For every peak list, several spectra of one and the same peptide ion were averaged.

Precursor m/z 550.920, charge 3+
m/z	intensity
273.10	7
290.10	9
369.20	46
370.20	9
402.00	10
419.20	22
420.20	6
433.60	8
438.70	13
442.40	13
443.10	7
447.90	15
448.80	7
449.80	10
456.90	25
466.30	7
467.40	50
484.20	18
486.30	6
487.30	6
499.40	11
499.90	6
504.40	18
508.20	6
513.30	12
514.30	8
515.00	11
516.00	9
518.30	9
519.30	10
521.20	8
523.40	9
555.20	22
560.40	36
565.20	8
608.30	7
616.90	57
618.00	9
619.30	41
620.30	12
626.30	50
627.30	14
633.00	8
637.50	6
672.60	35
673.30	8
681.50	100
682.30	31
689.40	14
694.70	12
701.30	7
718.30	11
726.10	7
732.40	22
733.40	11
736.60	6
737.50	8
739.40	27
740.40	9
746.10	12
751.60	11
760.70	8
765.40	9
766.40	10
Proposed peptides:
- C(cam)EEIWGHLAADGHR	0.99
Modifications: carbamidomethylation on C1; Monoisotopic mass: 1649.7369 Da; Bonds covered: 11 of 13; Order not shown by the fragments: G12-R14
Fragment annotation: b2 (290.10), y3 (369.20), b3 (419.20), b3 13C (420.20), y8(2+) (438.70), b7(2+) (456.90), y4-H2O (466.30), y9(2+) (467.40), y4 (484.20), b8(2+) (513.30), y5 (555.20), y10(2+) (560.40), y11(2+) (616.90), y6 (626.30), y6 13C (627.30), y12(2+) (681.50), b5 (718.30), y7 (739.40), y7 13C (740.40), y13(2+) (746.10)

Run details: Sampled organism(s): Escherichia coli. Fragmentation mode: CID. Expect fragment mass errors of up to 0.5 m/z.